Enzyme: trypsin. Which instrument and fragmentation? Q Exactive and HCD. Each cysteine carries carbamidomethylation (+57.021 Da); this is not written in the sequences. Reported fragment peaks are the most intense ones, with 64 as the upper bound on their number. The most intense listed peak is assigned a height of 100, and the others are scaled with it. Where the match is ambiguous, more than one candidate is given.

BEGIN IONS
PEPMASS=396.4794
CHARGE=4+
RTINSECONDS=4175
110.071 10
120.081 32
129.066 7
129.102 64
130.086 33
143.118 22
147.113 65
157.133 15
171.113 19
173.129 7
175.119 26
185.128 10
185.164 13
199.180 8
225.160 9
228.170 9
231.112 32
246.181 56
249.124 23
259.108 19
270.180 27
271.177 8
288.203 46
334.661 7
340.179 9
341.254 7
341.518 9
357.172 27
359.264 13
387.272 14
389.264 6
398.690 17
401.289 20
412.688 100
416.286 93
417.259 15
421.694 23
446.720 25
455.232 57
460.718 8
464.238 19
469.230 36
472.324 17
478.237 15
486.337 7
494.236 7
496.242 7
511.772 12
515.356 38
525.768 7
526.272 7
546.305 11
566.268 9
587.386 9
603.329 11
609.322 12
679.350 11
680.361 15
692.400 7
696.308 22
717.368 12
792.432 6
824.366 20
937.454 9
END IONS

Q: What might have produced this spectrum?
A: {"EFGKDHQIIVGLVK": 0.99}

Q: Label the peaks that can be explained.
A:
147.113 y1
246.181 y2
359.264 y3
416.286 y4
515.356 y5
417.259 y11^3
421.694 b7^2
478.237 b8^2
129.102 y1-H2O
130.086 y1-NH3
228.170 y2-H2O
341.254 y3-H2O
259.108 b2-H2O
696.308 b6-H2O
824.366 b7-H2O
412.688 b7-H2O^2
937.454 b8-H2O
469.230 b8-H2O^2
525.768 b9-H2O^2
249.124 a2
143.118 internal GL-CO
171.113 internal GL
270.180 internal IVG
494.236 internal DHQI
110.071 immonium H
120.081 immonium F
526.272 b9-H2O^2 isotope